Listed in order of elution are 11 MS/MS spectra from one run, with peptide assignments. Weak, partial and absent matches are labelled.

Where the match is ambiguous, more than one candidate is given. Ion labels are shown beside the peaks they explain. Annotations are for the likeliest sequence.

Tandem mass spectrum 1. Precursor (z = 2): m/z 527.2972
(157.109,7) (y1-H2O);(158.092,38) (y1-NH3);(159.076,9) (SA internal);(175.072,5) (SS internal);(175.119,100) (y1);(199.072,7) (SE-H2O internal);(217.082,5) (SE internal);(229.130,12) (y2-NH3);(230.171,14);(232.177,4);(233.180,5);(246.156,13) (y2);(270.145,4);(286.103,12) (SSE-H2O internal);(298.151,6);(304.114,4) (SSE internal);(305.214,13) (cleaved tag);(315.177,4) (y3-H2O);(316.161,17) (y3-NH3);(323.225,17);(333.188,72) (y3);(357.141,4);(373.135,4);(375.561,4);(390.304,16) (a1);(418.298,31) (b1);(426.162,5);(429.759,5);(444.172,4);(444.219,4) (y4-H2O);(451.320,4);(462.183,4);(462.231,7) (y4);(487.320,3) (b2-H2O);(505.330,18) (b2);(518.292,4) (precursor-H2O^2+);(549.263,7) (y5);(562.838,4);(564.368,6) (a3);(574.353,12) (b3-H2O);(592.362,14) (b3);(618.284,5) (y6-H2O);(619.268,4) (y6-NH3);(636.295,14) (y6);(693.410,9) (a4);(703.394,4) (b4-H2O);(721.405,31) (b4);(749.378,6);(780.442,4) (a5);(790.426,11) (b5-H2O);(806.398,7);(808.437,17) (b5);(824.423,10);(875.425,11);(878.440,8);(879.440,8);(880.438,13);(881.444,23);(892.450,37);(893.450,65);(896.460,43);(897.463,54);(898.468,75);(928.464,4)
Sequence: (+304.21)-ISSESAR (0.50); (+304.21)-LSSESAR (0.50)

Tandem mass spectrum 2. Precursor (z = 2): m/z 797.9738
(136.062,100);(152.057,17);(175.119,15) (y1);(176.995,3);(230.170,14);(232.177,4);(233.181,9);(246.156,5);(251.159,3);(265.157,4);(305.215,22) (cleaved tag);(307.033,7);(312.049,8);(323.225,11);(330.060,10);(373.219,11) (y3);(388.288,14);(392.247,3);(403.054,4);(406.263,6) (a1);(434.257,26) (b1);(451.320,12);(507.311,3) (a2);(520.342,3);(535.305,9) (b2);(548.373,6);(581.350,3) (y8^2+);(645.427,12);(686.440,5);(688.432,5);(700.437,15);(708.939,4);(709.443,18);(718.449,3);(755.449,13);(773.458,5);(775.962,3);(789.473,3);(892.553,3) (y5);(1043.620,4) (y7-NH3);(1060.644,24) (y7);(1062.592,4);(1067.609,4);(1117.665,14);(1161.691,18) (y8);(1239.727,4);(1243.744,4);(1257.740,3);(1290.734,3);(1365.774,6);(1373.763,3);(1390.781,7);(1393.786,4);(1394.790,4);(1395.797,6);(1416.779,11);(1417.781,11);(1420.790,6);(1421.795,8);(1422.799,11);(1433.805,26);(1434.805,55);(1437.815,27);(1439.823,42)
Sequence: (+304.21)-ETPASK(+304.21)PTR (0.98)
Modifications: a TMTpro tag on the N-terminus and a TMTpro tag on K6; Mass error: -0.3 ppm

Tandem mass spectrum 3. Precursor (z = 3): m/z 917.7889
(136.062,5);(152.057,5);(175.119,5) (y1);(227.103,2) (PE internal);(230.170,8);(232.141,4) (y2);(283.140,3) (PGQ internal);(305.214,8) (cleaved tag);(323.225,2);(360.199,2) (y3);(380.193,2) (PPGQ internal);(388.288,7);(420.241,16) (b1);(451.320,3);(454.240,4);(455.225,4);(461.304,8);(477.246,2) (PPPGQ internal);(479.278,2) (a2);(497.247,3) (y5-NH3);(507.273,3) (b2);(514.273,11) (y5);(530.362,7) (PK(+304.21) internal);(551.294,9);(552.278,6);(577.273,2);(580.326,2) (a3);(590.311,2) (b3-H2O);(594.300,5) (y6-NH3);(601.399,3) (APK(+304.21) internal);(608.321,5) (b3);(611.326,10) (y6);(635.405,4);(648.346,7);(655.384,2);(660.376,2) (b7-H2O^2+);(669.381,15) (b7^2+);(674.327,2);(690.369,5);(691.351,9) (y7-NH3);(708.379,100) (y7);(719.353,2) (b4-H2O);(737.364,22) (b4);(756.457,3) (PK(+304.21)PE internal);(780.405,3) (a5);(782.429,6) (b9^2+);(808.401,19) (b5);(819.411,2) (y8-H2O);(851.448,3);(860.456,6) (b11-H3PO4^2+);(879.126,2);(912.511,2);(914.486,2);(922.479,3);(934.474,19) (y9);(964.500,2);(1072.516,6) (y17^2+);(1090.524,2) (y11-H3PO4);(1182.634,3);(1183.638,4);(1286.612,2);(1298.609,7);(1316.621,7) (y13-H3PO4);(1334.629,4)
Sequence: (+304.21)-DSTEAPK(+304.21)PESS(+79.97)PEPPPGQGR (0.90); (+304.21)-DSTEAPK(+304.21)PES(+79.97)SPEPPPGQGR (0.10)
Modifications: a TMTpro tag on the N-terminus, a TMTpro tag on K7 and phosphorylation on S11; Mass error: +1.4 ppm

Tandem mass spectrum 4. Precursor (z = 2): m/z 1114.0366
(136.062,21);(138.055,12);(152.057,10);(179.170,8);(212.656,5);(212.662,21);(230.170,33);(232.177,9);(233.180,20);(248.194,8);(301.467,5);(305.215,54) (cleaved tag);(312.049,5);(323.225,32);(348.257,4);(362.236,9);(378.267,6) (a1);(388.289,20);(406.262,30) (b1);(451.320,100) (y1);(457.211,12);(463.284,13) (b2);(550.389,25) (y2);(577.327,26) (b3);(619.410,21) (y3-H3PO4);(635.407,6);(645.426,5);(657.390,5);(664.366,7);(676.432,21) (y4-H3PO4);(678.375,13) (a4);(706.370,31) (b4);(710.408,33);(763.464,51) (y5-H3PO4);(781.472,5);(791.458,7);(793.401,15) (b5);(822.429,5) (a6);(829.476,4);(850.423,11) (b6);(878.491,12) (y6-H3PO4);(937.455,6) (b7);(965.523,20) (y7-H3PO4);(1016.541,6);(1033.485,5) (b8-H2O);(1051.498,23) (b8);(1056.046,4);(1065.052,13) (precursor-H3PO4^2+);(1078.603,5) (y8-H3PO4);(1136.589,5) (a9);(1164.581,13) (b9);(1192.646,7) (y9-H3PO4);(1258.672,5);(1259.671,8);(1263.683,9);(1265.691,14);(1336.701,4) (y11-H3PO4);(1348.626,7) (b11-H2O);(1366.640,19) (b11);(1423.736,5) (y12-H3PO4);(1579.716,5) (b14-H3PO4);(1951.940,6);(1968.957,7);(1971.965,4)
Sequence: (+304.21)-TGNESGSNLSDSGS(+79.97)VK(+304.21) (0.90)
Modifications: a TMTpro tag on the N-terminus, phosphorylation on S14 and a TMTpro tag on K16; Mass error: -3.4 ppm

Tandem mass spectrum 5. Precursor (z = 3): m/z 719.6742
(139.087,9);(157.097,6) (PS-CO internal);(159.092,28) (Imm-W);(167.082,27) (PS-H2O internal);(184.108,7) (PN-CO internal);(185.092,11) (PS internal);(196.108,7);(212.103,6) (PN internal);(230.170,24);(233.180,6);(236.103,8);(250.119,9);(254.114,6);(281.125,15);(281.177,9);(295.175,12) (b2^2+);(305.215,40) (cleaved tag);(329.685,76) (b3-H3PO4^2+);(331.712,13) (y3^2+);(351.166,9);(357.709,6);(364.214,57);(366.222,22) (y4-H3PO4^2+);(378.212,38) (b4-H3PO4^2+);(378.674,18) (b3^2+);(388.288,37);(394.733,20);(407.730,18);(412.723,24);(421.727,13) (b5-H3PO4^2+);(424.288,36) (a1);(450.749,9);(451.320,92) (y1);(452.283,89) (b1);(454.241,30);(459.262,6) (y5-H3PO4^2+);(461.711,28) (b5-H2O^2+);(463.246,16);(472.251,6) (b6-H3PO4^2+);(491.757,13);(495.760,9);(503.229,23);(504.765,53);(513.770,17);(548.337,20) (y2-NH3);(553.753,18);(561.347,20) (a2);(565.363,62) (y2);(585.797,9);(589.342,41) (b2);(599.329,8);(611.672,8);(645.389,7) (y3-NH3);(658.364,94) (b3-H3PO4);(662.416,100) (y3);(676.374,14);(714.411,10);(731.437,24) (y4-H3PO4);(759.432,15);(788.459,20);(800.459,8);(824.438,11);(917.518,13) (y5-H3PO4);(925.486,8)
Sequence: (+304.21)-FHS(+79.97)PSTTWS(+79.97)PNK(+304.21) (0.99)
Modifications: a TMTpro tag on the N-terminus, phosphorylation on S3, phosphorylation on S9 and a TMTpro tag on K12; Mass error: +0.8 ppm

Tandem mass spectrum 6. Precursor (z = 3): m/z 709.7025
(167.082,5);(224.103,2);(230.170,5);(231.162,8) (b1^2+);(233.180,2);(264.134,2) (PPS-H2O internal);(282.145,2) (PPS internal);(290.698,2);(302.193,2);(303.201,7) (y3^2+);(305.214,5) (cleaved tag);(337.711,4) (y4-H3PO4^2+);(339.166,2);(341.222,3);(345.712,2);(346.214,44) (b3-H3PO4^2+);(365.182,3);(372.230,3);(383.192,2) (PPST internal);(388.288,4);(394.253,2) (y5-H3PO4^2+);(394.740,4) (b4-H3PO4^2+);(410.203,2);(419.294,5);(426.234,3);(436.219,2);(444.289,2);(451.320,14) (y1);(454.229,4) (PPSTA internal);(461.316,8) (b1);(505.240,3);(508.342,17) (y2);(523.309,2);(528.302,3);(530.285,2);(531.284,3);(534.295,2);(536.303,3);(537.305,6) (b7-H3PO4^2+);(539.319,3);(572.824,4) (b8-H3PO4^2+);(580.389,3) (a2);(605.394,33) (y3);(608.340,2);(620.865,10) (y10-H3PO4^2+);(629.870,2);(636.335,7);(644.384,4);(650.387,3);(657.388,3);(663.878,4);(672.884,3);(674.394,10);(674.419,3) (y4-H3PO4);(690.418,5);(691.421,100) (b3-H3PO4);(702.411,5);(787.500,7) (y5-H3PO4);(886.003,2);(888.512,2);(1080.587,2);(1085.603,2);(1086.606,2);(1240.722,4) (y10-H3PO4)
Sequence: (+304.21)-RFT(+79.97)PPSTALS(+79.97)PGK(+304.21) (0.90)
Modifications: a TMTpro tag on the N-terminus, phosphorylation on T3, phosphorylation on S10 and a TMTpro tag on K13; Mass error: +1.6 ppm

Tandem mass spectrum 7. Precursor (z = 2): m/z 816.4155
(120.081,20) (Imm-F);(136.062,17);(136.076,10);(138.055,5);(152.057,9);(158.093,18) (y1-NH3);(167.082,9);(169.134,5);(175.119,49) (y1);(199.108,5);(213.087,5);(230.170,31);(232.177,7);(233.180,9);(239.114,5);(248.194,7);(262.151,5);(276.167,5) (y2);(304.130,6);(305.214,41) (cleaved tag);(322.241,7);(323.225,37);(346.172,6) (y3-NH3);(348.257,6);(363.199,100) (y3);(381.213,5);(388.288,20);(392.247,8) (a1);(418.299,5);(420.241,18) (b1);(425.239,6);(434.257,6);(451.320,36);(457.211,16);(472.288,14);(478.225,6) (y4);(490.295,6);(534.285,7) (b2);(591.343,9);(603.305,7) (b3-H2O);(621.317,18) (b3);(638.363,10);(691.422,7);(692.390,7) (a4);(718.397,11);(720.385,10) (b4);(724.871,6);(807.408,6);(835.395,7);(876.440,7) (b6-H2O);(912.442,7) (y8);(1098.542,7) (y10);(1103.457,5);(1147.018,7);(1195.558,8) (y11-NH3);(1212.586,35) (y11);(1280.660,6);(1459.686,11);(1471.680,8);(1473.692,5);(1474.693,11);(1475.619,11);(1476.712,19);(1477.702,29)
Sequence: (+304.21)-DNSVSSFLDSTR (0.99)
Modifications: a TMTpro tag on the N-terminus; Mass error: +2.5 ppm

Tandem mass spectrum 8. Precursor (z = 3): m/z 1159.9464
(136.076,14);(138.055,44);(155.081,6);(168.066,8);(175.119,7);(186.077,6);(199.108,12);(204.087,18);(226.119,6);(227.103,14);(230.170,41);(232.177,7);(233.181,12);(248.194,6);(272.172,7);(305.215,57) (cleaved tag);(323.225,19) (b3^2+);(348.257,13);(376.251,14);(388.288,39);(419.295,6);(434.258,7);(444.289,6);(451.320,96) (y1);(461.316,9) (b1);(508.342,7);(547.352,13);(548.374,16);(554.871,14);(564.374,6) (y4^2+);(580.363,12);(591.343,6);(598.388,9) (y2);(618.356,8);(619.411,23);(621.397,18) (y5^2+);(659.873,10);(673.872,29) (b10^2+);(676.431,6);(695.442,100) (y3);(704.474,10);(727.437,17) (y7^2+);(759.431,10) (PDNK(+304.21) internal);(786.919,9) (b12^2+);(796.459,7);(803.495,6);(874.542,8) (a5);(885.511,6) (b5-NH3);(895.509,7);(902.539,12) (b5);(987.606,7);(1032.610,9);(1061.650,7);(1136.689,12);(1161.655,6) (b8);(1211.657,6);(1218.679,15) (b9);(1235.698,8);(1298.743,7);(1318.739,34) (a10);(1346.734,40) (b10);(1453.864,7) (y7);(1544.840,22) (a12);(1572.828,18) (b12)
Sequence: (+304.21)-RALQESATGQPEPTSS(+79.97)PDNK(+304.21)PFK(+304.21) (0.75); (+304.21)-RALQESATGQPEPTS(+79.97)SPDNK(+304.21)PFK(+304.21) (0.15); (+304.21)-RALQESATGQPEPT(+79.97)SSPDNK(+304.21)PFK(+304.21) (0.10)

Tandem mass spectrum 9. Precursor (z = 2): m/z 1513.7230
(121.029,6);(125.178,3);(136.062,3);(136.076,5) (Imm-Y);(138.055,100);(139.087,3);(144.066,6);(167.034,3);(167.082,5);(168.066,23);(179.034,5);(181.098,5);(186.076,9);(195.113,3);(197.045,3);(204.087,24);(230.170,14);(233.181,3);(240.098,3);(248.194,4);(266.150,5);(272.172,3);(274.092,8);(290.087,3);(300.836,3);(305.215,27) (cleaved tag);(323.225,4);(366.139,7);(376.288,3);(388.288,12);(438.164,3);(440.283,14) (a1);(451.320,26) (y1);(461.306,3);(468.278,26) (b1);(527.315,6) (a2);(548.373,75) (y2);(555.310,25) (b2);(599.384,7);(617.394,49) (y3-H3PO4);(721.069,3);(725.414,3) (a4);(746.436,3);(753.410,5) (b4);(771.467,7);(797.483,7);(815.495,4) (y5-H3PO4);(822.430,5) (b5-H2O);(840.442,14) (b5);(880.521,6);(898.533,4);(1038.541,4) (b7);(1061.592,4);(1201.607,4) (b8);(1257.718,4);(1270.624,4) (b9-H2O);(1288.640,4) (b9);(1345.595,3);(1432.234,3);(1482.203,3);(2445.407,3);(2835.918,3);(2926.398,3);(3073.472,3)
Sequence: (+304.21)-YSPTSPTYSPTS(+79.97)PVYTPTS(+79.97)PK(+304.21) (0.45); (+304.21)-YSPTSPTYSPTSPVYT(+79.97)PTS(+79.97)PK(+304.21) (0.30); (+304.21)-YSPTSPTYSPT(+79.97)SPVYTPTS(+79.97)PK(+304.21) (0.15); (+304.21)-YSPTSPTYSPTSPVY(+79.97)TPTS(+79.97)PK(+304.21) (0.05)

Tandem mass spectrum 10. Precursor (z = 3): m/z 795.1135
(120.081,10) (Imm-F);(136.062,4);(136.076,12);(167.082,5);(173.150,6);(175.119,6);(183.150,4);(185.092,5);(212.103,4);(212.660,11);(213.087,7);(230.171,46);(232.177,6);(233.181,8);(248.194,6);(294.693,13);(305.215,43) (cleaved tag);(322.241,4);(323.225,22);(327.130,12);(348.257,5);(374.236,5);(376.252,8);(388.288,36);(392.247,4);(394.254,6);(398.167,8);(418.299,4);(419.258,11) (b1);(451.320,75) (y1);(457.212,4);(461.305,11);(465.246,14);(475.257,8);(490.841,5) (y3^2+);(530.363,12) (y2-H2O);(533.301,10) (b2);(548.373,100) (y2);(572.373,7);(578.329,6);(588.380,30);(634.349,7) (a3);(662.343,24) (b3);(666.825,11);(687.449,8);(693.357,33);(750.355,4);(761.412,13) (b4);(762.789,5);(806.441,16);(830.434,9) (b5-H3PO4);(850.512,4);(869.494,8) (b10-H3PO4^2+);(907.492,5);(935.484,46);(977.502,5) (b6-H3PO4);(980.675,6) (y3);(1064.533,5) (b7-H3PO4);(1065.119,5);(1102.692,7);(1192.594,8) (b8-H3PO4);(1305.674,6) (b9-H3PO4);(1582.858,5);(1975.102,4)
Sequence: (+304.21)-NNEVS(+79.97)FSQIK(+304.21)PK(+304.21) (0.75); (+304.21)-NNEVSFS(+79.97)QIK(+304.21)PK(+304.21) (0.25)
Likely also present: (+304.21)-C(+57.02)IDLEPDNATTYVHK(+304.21) [z=3] - b2 578.329, y2 588.380, y3 687.449, b3 693.357, b4 806.441, y4 850.512, b5 935.484

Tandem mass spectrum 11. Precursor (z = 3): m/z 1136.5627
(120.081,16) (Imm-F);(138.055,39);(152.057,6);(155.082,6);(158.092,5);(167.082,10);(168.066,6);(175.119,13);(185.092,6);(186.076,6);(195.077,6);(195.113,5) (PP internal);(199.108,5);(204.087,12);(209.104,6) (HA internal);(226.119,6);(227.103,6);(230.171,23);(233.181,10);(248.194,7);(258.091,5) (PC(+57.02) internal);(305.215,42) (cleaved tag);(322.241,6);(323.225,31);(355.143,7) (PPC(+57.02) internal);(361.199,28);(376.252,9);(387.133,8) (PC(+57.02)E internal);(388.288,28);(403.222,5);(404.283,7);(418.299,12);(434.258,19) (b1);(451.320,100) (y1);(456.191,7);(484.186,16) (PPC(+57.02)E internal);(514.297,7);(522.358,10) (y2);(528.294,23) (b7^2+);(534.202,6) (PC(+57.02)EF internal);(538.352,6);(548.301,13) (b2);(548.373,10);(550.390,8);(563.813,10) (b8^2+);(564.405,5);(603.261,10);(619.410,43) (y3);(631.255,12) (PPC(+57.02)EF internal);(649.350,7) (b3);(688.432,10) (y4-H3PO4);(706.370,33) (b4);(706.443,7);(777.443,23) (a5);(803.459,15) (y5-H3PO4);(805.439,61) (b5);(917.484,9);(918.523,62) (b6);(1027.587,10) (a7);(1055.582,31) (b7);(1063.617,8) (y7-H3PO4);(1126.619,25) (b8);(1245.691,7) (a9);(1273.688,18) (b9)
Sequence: (+304.21)-ENTGVLHAFPPC(+57.02)EFSQQFLDS(+79.97)PAK(+304.21) (0.98)
Modifications: a TMTpro tag on the N-terminus, carbamidomethylation on C12, phosphorylation on S21 and a TMTpro tag on K24; Mass error: +3.2 ppm

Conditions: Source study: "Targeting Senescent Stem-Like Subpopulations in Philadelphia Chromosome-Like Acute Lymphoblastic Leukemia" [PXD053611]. The sample was obtained from Mus musculus. Sample conditions: run type: fraction series; material: leukemia cells from xenograft; health: CRLF2-rearranged Ph-like B-cell acute lymphoblastic leukemia; treatment: ruxolitinib in vivo; extract: TiO2 phosphopeptide enrichment; mixed channels: ruxolitinib 0, 3, 7, 28, 56 days in two xenograft models; fraction: 18. Protein digestion was performed with trypsin. Mass spectrometer Q Exactive HF, fragmentation HCD.